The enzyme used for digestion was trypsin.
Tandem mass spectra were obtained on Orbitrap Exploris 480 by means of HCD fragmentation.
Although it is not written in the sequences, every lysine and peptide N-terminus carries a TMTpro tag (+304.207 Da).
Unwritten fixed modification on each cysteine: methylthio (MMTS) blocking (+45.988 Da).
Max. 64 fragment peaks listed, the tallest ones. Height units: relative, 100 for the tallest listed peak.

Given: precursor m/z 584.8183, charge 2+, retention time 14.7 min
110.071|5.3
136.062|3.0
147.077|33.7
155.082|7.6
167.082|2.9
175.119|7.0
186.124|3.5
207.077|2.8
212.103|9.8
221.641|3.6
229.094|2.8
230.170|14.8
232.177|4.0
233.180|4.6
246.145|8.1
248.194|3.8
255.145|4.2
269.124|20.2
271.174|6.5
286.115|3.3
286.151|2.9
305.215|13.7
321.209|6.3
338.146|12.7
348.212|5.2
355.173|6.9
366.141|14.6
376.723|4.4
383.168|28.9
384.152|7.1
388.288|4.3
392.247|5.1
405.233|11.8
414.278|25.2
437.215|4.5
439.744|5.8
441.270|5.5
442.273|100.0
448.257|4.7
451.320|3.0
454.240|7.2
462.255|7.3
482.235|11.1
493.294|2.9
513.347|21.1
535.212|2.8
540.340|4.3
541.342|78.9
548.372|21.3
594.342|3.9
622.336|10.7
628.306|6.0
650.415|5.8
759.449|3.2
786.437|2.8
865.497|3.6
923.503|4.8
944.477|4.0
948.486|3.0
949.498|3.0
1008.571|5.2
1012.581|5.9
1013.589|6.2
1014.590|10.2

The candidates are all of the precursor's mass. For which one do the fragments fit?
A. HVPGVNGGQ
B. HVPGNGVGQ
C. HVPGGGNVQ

Which one? C, HVPGGGNVQ.

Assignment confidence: 99%
Assignments: 147.077: y1, 246.145: y2, 628.306: y7, 442.273: b1, 541.342: b2, 348.212: b4++, 376.723: b5++, 405.233: b6++, 923.503: b7, 462.255: b7++, 414.278: a1, 513.347: a2, 155.082: internal PG, 212.103: internal PGG, 229.094: internal GGN, 269.124: internal PGGG, 286.115: internal GGGN, 383.168: internal PGGGN, 482.235: internal PGGGNV, 110.071: immonium H, 305.215: cleaved tag